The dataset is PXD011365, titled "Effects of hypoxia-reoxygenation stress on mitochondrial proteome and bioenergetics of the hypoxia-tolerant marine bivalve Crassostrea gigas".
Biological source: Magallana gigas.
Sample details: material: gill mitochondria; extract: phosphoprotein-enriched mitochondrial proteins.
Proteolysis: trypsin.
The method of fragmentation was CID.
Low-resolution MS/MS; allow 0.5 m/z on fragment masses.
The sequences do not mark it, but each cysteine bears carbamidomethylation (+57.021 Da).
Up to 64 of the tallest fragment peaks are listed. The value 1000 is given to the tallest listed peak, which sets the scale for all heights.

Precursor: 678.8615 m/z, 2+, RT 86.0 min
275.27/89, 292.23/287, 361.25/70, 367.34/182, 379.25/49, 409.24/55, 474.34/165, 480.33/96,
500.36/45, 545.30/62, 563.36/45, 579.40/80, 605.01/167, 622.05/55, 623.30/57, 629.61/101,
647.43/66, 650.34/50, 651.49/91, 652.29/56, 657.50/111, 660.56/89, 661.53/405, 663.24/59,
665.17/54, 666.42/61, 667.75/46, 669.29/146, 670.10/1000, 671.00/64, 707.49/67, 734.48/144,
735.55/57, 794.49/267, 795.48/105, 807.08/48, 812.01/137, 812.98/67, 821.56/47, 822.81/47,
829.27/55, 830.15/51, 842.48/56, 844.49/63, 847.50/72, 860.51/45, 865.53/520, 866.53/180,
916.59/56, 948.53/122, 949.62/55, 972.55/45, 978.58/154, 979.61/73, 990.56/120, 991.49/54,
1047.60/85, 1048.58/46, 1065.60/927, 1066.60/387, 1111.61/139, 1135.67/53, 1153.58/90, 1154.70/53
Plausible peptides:
1) YQSIASQVLYGK	0.99
Modified residues: none; Calculated mass: 1355.7085 Da; Bonds covered: 9 of 11; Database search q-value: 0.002; Order not fixed by the main ion series: Y1-Q2, G11-K12
Peak labels: y3 = 367.34, y4 = 480.33, y5 = 579.40, y6 = 707.49, y7 = 794.49, y8 = 865.53, y9 = 978.58, y10 = 1065.60, b2 = 292.23, b3 = 379.25, b5 = 563.36, b6 = 650.34, b9 = 990.56, b10 = 1153.58, y8-H2O = 847.50, y10-H2O = 1047.60, b2-NH3 = 275.27, b3-H2O = 361.25, b4-H2O = 474.34, b5-H2O = 545.30, b8-NH3 = 860.51, b9-H2O = 972.55, b10-H2O = 1135.67, precursor-H2O^2 = 670.10, y7 iso1 = 795.48, y8 iso1 = 866.53, y9 iso1 = 979.61, b9 iso1 = 991.49, y10 iso1 = 1066.60, b10 iso1 = 1154.70